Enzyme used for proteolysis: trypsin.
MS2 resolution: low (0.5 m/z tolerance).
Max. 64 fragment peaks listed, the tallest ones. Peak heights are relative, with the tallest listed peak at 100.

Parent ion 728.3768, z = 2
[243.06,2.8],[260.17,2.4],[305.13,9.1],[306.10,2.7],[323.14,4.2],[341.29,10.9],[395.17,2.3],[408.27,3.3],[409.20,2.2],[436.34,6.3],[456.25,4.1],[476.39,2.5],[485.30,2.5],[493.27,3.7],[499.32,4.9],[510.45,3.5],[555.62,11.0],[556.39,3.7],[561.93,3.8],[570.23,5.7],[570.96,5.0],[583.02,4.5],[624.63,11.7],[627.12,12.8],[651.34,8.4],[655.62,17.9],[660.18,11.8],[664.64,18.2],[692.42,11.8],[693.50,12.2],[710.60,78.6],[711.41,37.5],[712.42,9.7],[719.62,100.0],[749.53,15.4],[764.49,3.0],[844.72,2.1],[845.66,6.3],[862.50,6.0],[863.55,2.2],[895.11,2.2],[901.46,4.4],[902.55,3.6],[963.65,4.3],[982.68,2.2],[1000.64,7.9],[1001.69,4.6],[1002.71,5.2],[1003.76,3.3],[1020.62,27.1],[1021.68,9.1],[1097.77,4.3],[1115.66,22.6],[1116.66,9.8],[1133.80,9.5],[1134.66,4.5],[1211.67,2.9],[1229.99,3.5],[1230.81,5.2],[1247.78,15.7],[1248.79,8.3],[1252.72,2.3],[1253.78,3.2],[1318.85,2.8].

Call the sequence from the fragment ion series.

Precursor m/z 728.3768, charge 2+, neutral mass 1454.739 Da.

y series from the C-terminal end, starting value H2O + H+ (19.018):
y(n) 341.29: +322.27 = an unassigned stretch
y(n) 456.25: +114.96 = D
y(n) 692.42: +236.17 = possibly H + V
y(n) 749.53: +57.11 = G
y(n) 862.50: +112.97 = L/I
y(n) 963.65: +101.15 = T
y(n) 1020.62: +56.97 = G
y(n) 1133.80: +113.18 = L/I
y(n) 1247.78: +113.98 = N
y(n) 1318.85: +71.07 = A
The last y ion falls 136.90 short of MH+, which corresponds to H

b series read N-terminus first; origin at a proton (1.007):
b(n) 436.34: +435.33 = an unassigned stretch
b(n) 493.27: +56.93 = G
b(n) 764.49: +271.22 = possibly D + R
b(n) 901.46: +136.97 = H
b(n) 1000.64: +99.18 = V
b(n) 1115.66: +115.02 = D
b(n) 1252.72: +137.06 = H
The last b ion falls 185.02 short of MH+ minus water, which corresponds to possibly A + N, or G + K/Q

Reading, N- to C-terminus: HANLGTLGHVDH[185.02 Da] (unresolved stretches are given as masses). Any L could be I.

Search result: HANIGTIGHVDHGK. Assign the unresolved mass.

185.02 Da is GK, whose residues add up to 185.116.
The peptide's calculated mass is 1454.738 Da.

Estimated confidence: 99%
Fragment ions:
719.62 parent-H2O^2+
1020.62 y10
1115.66 b11
655.62 b13^2+
1247.78 y12
749.53 y7
627.12 b12^2+
660.18 y13^2+
692.42 y6
624.63 y12^2+
341.29 y3
1133.80 y11
1021.68 y10 isotope
305.13 b3-H2O
1248.79 y12 isotope
1000.64 b10
436.34 b4
862.50 y8
1230.81 y12-NH3
1001.69 b10 isotope
1134.66 y11 isotope
901.46 b9
963.65 y9
1097.77 b11-H2O
456.25 y4
493.27 b5
408.27 a4
764.49 b8
1318.85 y13
476.39 b5-NH3
1252.72 b12
982.68 b10-H2O
863.55 y8 isotope